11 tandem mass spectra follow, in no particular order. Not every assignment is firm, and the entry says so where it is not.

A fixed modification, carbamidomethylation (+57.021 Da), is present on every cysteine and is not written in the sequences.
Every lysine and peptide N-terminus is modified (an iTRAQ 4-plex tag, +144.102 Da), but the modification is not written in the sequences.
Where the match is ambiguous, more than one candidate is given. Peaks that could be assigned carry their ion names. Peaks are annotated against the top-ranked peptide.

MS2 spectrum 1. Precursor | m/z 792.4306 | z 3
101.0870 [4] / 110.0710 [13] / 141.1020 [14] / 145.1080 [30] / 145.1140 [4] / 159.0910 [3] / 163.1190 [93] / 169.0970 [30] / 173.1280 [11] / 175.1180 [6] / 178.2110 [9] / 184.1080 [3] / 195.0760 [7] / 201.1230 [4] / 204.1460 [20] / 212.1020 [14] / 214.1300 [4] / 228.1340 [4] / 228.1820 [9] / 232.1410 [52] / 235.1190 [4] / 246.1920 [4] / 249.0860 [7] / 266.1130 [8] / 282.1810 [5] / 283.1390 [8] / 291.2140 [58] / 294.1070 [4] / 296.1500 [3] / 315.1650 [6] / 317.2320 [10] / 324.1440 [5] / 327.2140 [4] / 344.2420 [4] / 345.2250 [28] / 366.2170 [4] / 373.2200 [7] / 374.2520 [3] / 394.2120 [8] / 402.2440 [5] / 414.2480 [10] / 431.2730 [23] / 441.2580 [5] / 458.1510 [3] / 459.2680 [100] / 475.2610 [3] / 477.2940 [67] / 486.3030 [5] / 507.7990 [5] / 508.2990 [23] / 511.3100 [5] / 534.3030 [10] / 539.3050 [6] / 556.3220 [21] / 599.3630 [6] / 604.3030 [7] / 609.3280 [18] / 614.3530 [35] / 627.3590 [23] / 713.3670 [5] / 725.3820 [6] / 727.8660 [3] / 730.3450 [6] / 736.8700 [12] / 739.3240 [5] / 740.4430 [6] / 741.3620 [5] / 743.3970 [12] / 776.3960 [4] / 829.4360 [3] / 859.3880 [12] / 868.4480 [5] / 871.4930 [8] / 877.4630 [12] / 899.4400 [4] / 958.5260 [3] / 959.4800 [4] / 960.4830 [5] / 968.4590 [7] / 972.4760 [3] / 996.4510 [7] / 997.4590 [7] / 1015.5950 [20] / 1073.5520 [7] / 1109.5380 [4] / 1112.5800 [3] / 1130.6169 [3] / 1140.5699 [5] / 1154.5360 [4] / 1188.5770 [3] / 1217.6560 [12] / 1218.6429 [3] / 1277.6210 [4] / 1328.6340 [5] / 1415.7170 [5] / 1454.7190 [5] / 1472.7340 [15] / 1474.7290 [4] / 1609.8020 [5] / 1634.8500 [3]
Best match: no confident match

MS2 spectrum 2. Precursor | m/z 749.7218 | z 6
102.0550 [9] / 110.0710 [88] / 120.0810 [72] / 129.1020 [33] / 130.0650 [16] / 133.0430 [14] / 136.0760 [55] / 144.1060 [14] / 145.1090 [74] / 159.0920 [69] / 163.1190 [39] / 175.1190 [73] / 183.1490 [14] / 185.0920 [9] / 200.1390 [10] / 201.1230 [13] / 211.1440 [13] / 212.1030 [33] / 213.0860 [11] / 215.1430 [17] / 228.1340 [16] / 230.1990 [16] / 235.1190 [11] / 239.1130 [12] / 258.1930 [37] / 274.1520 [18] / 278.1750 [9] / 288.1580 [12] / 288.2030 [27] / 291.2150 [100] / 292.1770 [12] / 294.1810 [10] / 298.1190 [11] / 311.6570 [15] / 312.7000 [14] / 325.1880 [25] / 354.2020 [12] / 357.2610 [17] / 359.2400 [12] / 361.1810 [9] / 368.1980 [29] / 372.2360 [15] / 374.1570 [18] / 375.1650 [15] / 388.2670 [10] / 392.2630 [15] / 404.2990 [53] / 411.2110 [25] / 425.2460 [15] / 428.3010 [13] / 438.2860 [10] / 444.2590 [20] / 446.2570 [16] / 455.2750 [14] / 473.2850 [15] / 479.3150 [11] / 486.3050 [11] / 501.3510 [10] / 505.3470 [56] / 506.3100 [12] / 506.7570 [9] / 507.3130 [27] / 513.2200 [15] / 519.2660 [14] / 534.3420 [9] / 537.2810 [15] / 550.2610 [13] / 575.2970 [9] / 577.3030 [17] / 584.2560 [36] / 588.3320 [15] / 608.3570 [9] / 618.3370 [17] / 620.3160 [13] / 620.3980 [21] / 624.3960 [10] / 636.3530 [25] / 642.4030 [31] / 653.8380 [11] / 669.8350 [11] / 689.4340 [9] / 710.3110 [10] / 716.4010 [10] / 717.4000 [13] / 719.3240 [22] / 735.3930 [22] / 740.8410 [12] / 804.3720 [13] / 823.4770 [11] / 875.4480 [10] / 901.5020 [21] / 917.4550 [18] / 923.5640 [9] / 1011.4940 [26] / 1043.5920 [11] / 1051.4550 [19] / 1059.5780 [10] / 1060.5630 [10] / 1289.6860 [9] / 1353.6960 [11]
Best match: no peptide assigned

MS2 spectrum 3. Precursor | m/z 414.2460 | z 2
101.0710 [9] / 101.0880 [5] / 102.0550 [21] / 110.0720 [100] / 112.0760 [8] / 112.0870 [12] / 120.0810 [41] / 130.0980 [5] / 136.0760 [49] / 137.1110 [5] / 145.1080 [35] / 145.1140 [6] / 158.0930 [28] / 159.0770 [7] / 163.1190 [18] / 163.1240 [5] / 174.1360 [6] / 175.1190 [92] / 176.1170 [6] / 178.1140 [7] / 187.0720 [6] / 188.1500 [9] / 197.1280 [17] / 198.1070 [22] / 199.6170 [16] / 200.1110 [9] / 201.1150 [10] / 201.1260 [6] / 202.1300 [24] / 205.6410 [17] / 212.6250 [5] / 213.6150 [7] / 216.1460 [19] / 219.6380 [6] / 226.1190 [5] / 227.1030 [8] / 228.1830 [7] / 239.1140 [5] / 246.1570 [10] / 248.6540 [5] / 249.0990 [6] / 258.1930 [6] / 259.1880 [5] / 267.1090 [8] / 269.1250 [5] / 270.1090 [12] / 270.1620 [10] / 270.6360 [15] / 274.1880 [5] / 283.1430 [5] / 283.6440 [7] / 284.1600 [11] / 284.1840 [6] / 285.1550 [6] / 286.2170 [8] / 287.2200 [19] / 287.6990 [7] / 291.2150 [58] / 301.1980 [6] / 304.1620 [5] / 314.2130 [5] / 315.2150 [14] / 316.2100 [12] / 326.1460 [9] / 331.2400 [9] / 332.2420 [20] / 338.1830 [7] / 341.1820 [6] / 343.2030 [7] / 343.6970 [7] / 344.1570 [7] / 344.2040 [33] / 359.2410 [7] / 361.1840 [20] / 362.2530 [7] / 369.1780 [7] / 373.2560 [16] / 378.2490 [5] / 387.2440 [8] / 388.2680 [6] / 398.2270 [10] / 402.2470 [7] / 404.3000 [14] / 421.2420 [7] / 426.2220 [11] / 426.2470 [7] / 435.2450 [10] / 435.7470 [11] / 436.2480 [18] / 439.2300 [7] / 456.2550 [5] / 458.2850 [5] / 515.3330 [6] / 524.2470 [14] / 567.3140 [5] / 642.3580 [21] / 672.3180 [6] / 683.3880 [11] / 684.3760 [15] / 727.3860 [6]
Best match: no confident match

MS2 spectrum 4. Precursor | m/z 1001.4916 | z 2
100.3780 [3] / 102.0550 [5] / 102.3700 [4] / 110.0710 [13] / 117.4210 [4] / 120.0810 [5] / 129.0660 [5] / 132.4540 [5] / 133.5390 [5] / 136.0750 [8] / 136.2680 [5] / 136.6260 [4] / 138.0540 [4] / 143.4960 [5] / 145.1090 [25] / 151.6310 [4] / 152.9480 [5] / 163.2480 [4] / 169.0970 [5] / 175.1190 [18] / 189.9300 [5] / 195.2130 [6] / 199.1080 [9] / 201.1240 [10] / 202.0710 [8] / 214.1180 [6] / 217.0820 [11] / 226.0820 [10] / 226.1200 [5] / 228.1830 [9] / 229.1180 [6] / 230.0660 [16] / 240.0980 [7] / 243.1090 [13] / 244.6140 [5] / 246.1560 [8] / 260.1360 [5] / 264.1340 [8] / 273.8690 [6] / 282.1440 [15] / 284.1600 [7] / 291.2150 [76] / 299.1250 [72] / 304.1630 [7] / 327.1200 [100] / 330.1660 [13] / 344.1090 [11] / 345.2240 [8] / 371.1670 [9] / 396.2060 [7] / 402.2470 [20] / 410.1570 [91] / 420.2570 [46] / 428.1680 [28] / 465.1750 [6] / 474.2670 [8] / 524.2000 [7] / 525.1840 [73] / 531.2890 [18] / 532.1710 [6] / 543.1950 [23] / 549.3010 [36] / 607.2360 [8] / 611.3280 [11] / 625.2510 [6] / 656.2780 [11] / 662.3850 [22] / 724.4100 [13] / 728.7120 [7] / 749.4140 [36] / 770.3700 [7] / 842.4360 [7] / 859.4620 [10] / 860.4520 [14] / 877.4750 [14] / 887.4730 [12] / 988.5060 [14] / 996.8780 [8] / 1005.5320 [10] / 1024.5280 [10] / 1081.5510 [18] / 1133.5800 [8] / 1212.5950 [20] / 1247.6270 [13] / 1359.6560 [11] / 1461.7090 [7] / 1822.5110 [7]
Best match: no confident match

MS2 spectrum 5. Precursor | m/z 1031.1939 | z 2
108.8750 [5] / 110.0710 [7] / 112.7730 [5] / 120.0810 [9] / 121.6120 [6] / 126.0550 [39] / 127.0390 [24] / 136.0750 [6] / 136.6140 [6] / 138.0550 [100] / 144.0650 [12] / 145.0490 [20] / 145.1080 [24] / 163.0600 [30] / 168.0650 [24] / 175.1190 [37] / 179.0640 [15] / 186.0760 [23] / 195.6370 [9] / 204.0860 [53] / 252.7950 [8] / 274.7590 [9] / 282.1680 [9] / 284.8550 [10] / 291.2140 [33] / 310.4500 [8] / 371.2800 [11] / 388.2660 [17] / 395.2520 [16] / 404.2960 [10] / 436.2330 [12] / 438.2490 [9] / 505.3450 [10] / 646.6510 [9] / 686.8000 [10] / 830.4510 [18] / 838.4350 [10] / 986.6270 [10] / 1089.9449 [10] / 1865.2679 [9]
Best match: none found

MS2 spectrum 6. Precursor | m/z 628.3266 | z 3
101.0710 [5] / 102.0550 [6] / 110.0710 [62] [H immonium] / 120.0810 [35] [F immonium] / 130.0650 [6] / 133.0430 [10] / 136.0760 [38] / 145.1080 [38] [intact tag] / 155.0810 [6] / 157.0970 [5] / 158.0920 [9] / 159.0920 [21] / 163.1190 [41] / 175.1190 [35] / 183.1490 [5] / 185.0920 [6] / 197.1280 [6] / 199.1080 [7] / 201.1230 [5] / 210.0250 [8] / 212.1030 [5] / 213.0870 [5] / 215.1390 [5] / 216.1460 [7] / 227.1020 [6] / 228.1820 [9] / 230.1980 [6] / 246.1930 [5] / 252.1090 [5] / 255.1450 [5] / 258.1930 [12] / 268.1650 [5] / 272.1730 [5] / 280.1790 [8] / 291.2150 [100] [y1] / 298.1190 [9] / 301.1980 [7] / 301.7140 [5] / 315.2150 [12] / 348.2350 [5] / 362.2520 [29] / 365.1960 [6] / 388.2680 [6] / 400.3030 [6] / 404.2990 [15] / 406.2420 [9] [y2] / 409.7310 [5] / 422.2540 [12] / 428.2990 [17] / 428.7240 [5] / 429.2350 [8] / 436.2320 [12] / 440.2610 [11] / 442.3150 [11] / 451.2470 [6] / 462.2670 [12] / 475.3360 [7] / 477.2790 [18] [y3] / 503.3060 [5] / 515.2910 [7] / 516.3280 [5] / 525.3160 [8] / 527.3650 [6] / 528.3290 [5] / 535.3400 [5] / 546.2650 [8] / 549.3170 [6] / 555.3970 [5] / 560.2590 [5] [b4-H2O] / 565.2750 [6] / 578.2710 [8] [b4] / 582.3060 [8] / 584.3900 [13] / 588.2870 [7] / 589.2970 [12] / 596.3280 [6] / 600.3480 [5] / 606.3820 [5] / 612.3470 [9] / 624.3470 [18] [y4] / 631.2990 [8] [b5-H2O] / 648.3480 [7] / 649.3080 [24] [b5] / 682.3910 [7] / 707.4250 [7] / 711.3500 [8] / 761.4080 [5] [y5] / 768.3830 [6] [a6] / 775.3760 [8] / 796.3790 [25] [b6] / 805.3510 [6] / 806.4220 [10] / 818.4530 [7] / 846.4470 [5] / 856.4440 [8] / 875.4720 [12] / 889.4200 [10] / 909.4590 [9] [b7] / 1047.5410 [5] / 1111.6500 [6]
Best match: MSNTAFIVNHFADK
Estimated probability: 0.98
Mass error: -3.8 ppm

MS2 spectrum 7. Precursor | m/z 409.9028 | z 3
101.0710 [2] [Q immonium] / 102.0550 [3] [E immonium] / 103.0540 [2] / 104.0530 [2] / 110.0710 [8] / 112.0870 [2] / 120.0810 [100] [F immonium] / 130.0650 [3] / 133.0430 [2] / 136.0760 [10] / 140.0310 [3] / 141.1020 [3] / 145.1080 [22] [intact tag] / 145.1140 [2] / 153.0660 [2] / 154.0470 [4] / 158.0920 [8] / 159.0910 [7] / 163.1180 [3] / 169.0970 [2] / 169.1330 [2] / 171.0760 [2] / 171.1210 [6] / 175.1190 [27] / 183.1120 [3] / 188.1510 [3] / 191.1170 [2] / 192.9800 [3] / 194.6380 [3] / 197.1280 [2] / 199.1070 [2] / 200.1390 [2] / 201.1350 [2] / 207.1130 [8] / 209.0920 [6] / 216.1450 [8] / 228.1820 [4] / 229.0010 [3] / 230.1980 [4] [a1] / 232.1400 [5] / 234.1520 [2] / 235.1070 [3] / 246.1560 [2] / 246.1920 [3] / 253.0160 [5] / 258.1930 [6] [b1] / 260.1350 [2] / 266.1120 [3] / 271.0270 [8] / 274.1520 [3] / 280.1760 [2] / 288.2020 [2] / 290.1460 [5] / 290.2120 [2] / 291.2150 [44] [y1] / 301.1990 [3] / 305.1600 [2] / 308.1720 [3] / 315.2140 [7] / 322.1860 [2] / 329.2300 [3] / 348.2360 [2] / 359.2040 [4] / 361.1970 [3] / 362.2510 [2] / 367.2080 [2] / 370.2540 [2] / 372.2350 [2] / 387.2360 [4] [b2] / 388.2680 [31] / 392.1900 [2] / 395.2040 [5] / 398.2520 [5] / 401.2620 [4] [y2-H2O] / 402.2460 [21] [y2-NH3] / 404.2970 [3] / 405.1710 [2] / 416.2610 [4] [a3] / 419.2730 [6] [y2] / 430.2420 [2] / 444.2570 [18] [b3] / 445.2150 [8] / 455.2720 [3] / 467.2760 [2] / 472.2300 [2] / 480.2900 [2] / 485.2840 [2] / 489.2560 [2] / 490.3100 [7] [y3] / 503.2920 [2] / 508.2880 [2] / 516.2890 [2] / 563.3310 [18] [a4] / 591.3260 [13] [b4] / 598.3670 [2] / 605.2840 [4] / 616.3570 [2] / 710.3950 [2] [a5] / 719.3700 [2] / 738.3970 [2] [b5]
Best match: LEGFFAQK
Estimated probability: 0.95
Mass error: -3.0 ppm

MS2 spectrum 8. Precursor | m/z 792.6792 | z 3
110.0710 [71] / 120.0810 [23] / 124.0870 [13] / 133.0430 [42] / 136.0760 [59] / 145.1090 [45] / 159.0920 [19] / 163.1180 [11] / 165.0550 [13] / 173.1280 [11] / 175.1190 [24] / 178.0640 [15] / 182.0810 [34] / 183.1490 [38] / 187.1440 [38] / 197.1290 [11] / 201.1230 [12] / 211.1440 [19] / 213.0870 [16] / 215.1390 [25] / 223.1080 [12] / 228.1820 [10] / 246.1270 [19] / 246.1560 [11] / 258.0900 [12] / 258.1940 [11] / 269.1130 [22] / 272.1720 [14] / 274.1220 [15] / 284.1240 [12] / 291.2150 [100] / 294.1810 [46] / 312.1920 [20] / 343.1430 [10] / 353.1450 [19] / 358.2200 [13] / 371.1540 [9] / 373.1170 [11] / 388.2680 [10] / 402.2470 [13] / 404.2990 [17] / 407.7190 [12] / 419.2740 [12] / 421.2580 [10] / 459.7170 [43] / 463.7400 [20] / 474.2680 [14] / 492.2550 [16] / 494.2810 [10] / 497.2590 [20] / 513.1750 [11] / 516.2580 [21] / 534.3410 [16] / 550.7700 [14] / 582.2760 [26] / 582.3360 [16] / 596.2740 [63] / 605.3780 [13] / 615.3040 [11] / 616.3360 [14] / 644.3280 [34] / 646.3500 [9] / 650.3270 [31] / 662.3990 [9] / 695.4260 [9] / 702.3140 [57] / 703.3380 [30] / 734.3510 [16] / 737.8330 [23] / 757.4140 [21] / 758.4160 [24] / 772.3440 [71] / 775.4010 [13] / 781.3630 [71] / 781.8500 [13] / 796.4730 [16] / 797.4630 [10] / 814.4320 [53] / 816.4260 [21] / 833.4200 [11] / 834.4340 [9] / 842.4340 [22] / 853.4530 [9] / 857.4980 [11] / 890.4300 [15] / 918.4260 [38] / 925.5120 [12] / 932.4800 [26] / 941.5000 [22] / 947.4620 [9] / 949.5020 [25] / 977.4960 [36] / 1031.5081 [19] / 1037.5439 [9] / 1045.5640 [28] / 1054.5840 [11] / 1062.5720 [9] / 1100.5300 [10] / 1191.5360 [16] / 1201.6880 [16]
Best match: no confident match

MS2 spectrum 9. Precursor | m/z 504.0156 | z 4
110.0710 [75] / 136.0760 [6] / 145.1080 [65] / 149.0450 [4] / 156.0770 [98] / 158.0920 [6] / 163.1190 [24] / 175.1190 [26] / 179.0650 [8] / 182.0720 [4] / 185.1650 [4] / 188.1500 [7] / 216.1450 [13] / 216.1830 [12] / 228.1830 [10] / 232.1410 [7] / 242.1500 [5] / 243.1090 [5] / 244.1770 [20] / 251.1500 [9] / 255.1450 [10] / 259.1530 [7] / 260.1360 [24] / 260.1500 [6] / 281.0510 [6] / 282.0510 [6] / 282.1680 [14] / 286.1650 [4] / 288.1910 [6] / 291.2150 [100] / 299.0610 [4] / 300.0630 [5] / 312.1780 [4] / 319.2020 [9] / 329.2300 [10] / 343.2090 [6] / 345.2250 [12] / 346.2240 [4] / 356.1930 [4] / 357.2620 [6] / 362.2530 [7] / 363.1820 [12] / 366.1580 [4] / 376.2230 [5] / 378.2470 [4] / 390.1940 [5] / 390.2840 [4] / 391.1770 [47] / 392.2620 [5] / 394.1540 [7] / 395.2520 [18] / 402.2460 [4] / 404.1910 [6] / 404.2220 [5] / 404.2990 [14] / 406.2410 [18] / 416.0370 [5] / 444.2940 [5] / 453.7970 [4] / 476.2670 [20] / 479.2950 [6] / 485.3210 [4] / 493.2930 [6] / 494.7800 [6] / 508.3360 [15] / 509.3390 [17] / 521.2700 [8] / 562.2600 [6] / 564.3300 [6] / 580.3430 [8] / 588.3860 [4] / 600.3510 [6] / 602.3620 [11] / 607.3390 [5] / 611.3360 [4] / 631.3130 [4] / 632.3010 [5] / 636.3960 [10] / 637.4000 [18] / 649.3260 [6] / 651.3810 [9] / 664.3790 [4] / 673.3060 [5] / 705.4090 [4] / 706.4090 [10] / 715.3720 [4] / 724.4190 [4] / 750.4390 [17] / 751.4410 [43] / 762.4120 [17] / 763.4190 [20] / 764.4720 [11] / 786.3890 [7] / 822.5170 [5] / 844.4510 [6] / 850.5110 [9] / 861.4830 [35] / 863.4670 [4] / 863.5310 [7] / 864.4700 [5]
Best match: none found

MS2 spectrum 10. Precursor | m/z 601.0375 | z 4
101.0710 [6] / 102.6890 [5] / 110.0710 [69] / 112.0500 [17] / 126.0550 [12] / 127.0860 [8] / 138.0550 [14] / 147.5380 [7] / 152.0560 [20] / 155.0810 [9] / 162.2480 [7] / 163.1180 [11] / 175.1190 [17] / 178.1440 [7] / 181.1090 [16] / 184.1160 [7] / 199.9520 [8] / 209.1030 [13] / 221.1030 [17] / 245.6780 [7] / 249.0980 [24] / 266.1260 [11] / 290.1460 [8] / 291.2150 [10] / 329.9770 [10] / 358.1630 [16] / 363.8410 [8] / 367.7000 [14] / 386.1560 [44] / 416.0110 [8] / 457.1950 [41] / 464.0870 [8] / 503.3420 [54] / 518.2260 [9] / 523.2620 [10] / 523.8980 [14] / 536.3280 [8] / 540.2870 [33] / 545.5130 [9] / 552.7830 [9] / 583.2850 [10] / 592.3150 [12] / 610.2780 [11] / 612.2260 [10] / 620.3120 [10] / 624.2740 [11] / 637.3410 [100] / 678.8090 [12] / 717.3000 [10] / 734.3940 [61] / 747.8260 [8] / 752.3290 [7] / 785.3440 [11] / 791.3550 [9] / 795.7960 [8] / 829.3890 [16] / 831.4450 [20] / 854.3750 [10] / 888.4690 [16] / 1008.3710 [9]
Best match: no peptide assigned

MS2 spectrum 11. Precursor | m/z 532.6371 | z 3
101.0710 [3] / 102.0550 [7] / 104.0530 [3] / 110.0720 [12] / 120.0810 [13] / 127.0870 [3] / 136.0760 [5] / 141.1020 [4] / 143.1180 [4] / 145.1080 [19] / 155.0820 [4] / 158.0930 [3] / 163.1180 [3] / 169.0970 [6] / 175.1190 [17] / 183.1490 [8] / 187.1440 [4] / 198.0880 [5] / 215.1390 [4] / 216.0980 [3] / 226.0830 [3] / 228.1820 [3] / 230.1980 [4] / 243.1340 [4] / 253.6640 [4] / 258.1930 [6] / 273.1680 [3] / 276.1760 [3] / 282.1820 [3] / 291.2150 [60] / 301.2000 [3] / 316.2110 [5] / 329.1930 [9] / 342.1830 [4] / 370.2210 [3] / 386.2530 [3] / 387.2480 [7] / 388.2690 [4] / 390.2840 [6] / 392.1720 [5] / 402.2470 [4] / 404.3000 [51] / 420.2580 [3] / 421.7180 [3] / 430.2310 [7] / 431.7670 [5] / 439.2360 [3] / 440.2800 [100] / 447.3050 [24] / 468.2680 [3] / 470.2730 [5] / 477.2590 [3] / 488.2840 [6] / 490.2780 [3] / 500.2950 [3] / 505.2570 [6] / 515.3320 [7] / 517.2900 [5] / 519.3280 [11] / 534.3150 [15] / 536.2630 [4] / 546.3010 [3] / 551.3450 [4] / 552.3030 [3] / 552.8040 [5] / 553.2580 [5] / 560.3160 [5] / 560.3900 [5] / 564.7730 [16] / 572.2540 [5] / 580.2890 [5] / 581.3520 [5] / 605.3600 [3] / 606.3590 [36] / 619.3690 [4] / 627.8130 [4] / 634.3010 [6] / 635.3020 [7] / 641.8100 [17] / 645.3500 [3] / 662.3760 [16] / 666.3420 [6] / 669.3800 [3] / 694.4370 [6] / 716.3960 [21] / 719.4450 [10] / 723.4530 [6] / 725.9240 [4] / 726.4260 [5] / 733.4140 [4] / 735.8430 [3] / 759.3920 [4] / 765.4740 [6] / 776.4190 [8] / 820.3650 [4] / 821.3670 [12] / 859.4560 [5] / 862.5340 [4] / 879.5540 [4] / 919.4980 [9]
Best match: no peptide assigned

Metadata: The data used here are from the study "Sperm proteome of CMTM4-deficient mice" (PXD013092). Sample from Mus musculus. Experimental condition: material: sperm; itraq mix: Cmtm4 knockout and wild type. The protease here was trypsin. Instrument = Q Exactive.